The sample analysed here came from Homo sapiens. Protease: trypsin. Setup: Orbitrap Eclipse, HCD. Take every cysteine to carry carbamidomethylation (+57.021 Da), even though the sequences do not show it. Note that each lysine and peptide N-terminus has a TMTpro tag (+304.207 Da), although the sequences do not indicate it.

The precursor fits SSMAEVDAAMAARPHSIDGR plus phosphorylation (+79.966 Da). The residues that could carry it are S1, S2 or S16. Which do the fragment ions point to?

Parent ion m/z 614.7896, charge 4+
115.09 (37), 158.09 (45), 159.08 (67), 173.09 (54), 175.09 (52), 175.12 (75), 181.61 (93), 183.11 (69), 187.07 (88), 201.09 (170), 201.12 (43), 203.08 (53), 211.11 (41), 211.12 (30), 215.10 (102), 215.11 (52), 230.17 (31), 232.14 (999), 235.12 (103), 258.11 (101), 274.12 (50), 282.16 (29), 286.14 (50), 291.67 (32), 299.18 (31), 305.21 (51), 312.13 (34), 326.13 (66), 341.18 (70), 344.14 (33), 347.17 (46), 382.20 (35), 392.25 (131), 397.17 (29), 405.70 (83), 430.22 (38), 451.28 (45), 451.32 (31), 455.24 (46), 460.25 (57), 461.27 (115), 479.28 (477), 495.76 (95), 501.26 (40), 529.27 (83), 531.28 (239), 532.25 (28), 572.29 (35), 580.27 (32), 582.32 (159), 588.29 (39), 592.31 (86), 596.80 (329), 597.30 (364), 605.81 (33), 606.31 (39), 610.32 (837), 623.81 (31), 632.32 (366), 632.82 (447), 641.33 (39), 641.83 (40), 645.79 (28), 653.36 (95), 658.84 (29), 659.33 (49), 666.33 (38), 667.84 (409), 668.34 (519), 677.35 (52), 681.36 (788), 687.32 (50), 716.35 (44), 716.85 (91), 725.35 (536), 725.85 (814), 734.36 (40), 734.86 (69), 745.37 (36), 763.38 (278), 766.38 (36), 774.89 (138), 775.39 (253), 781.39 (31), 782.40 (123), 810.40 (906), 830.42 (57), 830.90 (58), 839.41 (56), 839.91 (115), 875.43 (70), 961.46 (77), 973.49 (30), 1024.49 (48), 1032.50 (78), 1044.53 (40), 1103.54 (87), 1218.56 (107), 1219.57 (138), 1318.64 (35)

The modification lies on S16, hence SSMAEVDAAMAARPHS(ph)IDGR. S16 fits b3 at 610.32, b4 at 681.36 and b5 at 810.40; the alternative, S2, fails to. The evidence from b3 at 610.32, b4 at 681.36 and b5 at 810.40 fits S16 and not S1.

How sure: confident
Interpreted peaks: 175.12 (y1), 232.14 (y2), 347.17 (y3), 460.25 (y4), 580.27 (y10^2), 645.79 (y11^2), 392.25 (b1), 479.28 (b2), 610.32 (b3), 681.36 (b4), 810.40 (b5), 1024.49 (b7), 158.09 (y1-NH3), 215.11 (y2-NH3), 529.27 (y5-H3PO4), 666.33 (y6-H3PO4), 763.38 (y7-H3PO4), 382.20 (y7-H3PO4^2), 495.76 (y9-H3PO4^2), 531.28 (y10-H3PO4^2), 596.80 (y11-H3PO4^2), 632.32 (y12-H3PO4^2), 667.84 (y13-H3PO4^2), 725.35 (y14-H3PO4^2), 774.89 (y15-H3PO4^2), 839.41 (y16-H3PO4^2), 461.27 (b2-H2O), 592.31 (b3-H2O), 451.28 (a2), 582.32 (a3), 653.36 (a4), 782.40 (a5), 159.08 (internal-DA-CO), 173.09 (internal-AE-CO), 175.09 (internal-MA-CO), 187.07 (internal-DA), 201.09 (internal-AE), 203.08 (internal-MA), 215.10 (internal-VD), 235.12 (internal-PH), 258.11 (internal-DAA), 274.12 (internal-AAM), 286.14 (internal-VDA), 299.18 (internal-AAR), 326.13 (internal-EVD-H2O), 344.14 (internal-EVD), 430.22 (internal-MAAR), 305.21 (intact tag), 597.30 (y11-H3PO4^2 iso1), 632.82 (y12-H3PO4^2 iso1), 668.34 (y13-H3PO4^2 iso1), 725.85 (y14-H3PO4^2 iso1), 775.39 (y15-H3PO4^2 iso1)